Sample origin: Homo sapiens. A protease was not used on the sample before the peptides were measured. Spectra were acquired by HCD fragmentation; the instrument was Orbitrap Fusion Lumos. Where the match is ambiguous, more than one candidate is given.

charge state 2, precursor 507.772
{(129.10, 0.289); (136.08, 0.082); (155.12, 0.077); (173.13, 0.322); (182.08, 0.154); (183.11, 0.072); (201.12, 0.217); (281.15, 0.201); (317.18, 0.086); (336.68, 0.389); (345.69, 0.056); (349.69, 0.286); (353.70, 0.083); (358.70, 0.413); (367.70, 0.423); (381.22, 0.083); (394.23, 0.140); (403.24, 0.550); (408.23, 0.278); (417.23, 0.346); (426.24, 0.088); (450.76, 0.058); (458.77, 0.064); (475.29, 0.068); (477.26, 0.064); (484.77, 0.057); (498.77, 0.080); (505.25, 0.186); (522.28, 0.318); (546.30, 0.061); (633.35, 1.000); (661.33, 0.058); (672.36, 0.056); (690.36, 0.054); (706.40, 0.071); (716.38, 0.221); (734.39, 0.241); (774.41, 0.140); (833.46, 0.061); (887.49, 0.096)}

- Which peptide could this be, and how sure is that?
  * GRGSFKTVY (firm)

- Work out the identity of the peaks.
  136.08	immonium Y
173.13	internal TV-CO
182.08	y1
183.11	internal TV-H2O
201.12	internal TV
281.15	y2
317.18	b6++
358.70	b7-H2O++
367.70	b7++
408.23	b8-H2O++
417.23	b8++
477.26	a5
498.77	parent-H2O++
505.25	b5
633.35	b6
706.40	a7
716.38	b7-H2O
734.39	b7
833.46	b8